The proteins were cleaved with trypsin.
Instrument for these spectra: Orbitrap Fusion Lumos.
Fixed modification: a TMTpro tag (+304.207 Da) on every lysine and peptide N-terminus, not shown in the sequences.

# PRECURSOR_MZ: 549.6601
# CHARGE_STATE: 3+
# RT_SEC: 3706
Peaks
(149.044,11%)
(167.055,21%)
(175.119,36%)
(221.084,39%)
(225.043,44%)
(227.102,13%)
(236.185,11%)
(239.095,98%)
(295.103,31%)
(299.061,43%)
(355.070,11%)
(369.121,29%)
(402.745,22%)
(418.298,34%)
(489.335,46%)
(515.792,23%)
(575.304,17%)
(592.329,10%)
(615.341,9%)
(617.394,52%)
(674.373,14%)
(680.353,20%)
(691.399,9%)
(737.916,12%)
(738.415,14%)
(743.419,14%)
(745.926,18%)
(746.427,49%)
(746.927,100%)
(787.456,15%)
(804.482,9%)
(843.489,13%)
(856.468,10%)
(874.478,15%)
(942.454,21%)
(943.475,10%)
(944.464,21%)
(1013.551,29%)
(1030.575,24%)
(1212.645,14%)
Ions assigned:
ion	m/z
y1	175.12
y4	592.33
y5	691.40
y6	804.48
y6(2+)	402.75
y8	1030.58
y8(2+)	515.79
y10(2+)	615.34
b1	418.30
b2	489.34
b3	617.39
b5	843.49
y4-NH3	575.30
y5-NH3	674.37
y6-NH3	787.46
y8-NH3	1013.55
y10-NH3	1212.65
Candidates:
1. IAQPELVNFRR (very high)
Modified residues: only the fixed ones; Calculated monoisotopic mass: 1645.9589 Da; Mass error: -0.2 ppm; Cleavages seen: 7 of 10; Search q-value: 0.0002; Order not fixed by the main ion series: P4-E5, N8-R10